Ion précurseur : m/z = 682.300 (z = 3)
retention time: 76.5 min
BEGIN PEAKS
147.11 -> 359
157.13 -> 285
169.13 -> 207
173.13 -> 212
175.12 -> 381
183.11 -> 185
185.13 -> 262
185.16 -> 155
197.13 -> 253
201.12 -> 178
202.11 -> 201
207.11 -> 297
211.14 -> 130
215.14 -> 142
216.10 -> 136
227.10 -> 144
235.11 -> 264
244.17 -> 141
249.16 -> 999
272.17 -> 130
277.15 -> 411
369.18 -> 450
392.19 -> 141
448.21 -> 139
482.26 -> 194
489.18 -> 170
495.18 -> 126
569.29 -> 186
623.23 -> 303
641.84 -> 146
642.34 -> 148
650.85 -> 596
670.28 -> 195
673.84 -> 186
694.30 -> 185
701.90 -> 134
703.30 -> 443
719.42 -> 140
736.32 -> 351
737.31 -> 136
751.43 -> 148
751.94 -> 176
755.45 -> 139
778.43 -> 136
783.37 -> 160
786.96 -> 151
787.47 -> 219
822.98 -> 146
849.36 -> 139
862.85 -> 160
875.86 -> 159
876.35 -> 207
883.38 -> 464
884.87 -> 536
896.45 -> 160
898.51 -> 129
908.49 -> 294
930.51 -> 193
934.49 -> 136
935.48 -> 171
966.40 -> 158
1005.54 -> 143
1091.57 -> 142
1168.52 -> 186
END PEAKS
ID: LYAYEPSDTALLYDNMK, carrying a calcium ion in place of two protons (+37.947 Da) at an undetermined site (confidence 0.90)
Protein: Anterior gradient protein 2 homolog (Agr2, O88312) | Protein positions: 149-165 | Species: Mus musculus
Ion assignments:
147.11 y1
249.16 a2
277.15 b2
392.19 y3
623.23 PSD(ca)TAL internal
670.28 y5
694.30 y12-H2O++
703.30 y12++
783.37 y6
849.36 y14++
875.86 y15-H2O++
876.35 y15-NH3++
884.87 y15++
896.45 y7
966.40 y16++

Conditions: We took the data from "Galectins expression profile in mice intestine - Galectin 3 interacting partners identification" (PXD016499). Source species: Mus musculus. Conditions of this sample: strain: C57BL/6; material: jejunum enterocytes. The proteins had been digested by trypsin. Dissociation method: HCD.